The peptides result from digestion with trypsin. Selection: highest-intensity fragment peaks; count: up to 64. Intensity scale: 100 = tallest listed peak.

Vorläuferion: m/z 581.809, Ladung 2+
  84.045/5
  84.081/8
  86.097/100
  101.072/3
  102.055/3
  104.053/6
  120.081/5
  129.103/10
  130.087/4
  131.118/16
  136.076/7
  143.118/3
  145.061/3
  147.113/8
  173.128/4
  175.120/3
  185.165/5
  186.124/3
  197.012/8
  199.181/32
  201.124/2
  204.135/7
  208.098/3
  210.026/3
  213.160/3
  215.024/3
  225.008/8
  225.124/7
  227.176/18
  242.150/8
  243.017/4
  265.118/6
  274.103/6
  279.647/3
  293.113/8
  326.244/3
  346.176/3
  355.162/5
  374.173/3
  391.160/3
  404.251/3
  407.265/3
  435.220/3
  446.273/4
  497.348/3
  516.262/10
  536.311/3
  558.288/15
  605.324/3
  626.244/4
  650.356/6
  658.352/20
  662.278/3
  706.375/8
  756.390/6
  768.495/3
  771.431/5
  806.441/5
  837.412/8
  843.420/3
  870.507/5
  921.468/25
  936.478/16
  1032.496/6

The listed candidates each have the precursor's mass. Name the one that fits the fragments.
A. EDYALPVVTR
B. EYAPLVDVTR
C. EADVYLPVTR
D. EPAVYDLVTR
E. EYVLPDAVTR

EYVLPDAVTR, listed as E. Number of matched b and y ions: 1 for A, 3 for B, 1 for C, 1 for D and 6 for E.

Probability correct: 99%
Fragment matches:
y1	175.12
y4	446.27
y6	658.35
y7	771.43
y8	870.51
b2	293.11
b3-H2O	374.17
a1	102.06
a2	265.12
E-H2O immonium	84.05
L/I immonium	86.10
Y immonium	136.08